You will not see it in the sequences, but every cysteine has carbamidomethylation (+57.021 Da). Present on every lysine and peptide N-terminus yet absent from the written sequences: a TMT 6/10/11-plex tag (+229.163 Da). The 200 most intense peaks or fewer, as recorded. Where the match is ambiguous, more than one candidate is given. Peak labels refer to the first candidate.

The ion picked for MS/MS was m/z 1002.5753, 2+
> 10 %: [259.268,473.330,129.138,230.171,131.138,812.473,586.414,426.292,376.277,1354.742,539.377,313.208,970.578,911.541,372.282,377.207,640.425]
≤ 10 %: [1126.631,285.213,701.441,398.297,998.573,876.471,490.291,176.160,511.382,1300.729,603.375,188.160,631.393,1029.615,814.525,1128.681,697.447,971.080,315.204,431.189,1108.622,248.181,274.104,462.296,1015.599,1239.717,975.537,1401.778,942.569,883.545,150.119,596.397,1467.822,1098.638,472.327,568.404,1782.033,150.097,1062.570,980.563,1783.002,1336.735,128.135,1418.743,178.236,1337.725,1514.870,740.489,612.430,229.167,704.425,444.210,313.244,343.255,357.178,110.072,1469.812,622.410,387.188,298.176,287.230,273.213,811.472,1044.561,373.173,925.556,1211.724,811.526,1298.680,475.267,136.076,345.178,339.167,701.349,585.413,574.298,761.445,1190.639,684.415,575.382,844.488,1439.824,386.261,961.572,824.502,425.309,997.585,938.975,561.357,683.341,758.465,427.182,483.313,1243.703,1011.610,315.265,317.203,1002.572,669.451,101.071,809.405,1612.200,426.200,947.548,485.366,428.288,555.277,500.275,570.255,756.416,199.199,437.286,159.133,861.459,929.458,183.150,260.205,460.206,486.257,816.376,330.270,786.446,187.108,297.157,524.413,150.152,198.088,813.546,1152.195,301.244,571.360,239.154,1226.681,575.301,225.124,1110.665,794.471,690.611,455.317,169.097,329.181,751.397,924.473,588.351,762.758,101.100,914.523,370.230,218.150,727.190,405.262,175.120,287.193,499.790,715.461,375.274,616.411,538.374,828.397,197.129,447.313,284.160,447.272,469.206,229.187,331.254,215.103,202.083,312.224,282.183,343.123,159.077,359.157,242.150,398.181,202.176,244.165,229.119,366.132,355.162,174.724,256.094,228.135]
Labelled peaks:
mz,ion
376.277,y(1) +K
473.330,y(2) +P
586.414,y(3) +L
701.441,y(4) +D
814.525,y(5) +I
1029.615,y(7) +SQ
1128.681,y(8) +V
1243.703,y(9) +D
1300.729,y(10) +G
1401.778,y(11) +T
1514.870,y(12) +I
377.207,b(1) +M[Oxidation]
490.291,b(2) +I
603.375,b(3) +I
704.425,b(4) +T
761.445,b(5) +G
876.471,b(6) +D
975.537,b(7) +V
1062.570,b(8) +S
1190.639,b(9) +Q
1418.743,b(11) +ID
455.317,y(2)-H2O
568.404,y(3)-H2O
684.415,y(4)-NH3
925.556,y(6)-NH3
1011.610,y(7)-H2O
1110.665,y(8)-H2O
1226.681,y(9)-NH3
426.292,b(2)-CH4SO
539.377,b(3)-CH4SO
640.425,b(4)-CH4SO
697.447,b(5)-CH4SO
812.473,b(6)-CH4SO
911.541,b(7)-CH4SO
998.573,b(8)-CH4SO
1044.561,b(8)-H2O
1126.631,b(9)-CH4SO
1239.717,b(10)-CH4SO
1354.742,b(11)-CH4SO
1467.822,b(12)-CH4SO
462.296,a(2)
575.382,a(3)
947.548,a(7)
970.578,parent-CH4SO²⁺
1002.572,parent²⁺
256.094,TGD-H2O internal
274.104,TGD internal
329.181,SQI internal
357.178,QID internal
359.157,GDVS internal
373.173,TGDV internal
387.188,ITGD internal
444.210,SQID internal
101.071,Imm-Q
230.171,cleaved tag
128.135,reporter ion
129.138,reporter ion
131.138,reporter ion
971.080,parent-CH4SO²⁺ M+1
Putative IDs: {"M[Oxidation]IITGDVSQIDLPK": 0.99}
PTMs: oxidation on M1
Formula: C83[13C]8H156N18[15N]2O27S
Calculated mass: 2003.1379 Da
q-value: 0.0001
Source protein: PhoH-like protein (phoH, P46343)
Position in protein: 260-273
Order not fixed by the main ion series: none

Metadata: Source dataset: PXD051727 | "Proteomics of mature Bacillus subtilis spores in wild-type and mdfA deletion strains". Material from Bacillus subtilis PY79 was analysed. The sample: strain: PY79; material: mature spores; extract: high pH reversed-phase peptide fraction; fraction: 5. The protease here was trypsin. Spectrometer: Orbitrap Fusion.